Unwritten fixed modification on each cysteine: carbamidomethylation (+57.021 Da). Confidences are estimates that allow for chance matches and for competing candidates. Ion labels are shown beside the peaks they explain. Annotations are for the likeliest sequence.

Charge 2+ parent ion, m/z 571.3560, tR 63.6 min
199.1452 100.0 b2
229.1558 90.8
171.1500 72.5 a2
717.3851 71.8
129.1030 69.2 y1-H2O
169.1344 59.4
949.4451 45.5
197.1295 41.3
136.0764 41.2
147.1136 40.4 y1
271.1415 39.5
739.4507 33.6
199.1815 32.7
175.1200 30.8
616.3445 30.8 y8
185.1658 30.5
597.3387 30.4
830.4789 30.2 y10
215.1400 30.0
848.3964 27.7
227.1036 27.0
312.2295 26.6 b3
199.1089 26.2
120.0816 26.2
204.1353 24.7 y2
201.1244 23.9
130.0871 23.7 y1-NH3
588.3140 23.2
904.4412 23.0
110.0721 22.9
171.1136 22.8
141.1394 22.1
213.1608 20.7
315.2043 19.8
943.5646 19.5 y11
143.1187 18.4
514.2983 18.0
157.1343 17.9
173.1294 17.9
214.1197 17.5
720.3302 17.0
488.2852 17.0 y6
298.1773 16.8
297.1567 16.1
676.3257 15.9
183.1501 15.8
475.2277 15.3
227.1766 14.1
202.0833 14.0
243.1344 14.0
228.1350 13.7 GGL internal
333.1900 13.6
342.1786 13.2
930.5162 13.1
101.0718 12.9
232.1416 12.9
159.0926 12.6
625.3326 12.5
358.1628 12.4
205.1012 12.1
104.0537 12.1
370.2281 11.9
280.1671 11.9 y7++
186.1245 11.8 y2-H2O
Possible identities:
#1 VVIITGAGGGLGK	near certain, 99%
Chemical formula: C51H92N14O15; Mass error: +9.4 ppm; Matched intensity: 29%; Bonds covered: 7 of 12; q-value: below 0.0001; Protein: Peroxisomal hydratase-dehydrogenase-epimerase (FOX2, A0A1D8PJ13); Location: 10-22; Protein's organism: Candida albicans; Residues the ladder does not order: I4-T5, G8-L11

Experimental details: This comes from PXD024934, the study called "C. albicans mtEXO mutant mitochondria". Taxonomy: Candida albicans. Recorded for this sample: material: isolated mitochondria; extract: FASP trypsin digest. Digestion enzyme: trypsin. The peptide ions were fragmented by HCD; the mass spectrometer was LTQ Orbitrap Elite.